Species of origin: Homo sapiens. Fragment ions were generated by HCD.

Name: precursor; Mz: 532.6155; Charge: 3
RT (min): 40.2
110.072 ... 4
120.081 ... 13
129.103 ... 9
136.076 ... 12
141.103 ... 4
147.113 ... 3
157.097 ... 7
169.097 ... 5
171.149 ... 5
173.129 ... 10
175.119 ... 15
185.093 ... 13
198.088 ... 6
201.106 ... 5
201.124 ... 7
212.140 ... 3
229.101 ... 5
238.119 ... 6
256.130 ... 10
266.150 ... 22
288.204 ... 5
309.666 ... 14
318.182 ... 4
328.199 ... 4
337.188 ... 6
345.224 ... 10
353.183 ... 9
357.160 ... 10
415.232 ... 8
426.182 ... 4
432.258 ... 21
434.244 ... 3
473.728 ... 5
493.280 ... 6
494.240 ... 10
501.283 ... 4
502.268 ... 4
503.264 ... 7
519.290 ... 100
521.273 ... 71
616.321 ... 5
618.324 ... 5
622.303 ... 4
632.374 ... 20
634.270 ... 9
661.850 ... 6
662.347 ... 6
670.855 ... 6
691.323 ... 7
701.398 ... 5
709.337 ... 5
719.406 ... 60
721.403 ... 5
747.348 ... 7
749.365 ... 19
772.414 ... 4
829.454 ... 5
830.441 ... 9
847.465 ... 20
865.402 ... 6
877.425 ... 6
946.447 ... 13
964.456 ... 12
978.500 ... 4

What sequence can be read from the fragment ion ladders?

In neutral form, the 3+ precursor at m/z 532.6155 has a mass of 1594.825 Da.

In the y series, reading runs from the C-terminus and begins at water plus a proton (19.018):
y1 175.119: +156.101 = R
y2 288.204: +113.085 = L/I
y3 345.224: +57.020 = G
y4 432.258: +87.034 = S
y5 519.290: +87.032 = S
y6 632.374: +113.084 = L/I
y7 719.406: +87.032 = S
y8 847.465: +128.059 = Q
y9 978.500: +131.035 = M
From the final y ion to the full peptide (MH+): 617.33 = an unassigned stretch

b ions, from the N-terminus, starting at a proton (1.007):
b2 185.093: +184.086 = a gap that could be P + S
b3 256.130: +71.037 = A
b4 353.183: +97.053 = P
b6 521.273: +168.090 = a gap that could be A + P
b7 618.324: +97.051 = P
b8 749.365: +131.041 = M
b9 877.425: +128.060 = Q
b10 964.456: +87.031 = S

So far the sequence reads [gap 184.086]AP[gap 168.090]PMQSLSSGLR, with masses in place of the unread parts. Leu and Ile weigh the same, so both are written L.

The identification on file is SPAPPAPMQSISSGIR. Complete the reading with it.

The gap of 184.086 is SP, calculated 184.085.
The gap of 168.090 is PA, calculated 168.090.
Whole peptide: calculated 1594.814 Da, measured 1594.825.

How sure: 0.95
Explained peaks: 141.10 [int PA-CO] | 157.10 [a2] | 169.10 [int PA] | 173.13 [int SI-CO] | 175.12 [y1] | 185.09 [b2] | 201.11 [int PM-CO] | 201.12 [int SI] | 229.10 [int PM] | 238.12 [b3-H2O] | 256.13 [b3] | 266.15 [int PAP] | 288.20 [y2] | 328.20 [y3-NH3] | 337.19 [int APPA] | 345.22 [y3] | 353.18 [b4] | 357.16 [int PMQ] | 415.23 [y4-NH3] | 432.26 [y4] | 434.24 [int PAPPA] | 493.28 [a6] | 501.28 [y5-H2O] | 502.27 [y5-NH3] | 503.26 [b6-H2O] | 519.29 [y5] | 521.27 [b6] | 618.32 [b7] | 622.30 [int PPAPMQ] | 632.37 [y6] | 661.85 [y13-H2O²⁺] | 662.35 [y13-NH3²⁺] | 670.86 [y13²⁺] | 701.40 [y7-H2O] | 719.41 [y7] | 749.37 [b8] | 829.45 [y8-H2O] | 830.44 [y8-NH3] | 847.47 [y8] | 877.43 [b9] | 946.45 [b10-H2O] | 964.46 [b10] | 978.50 [y9]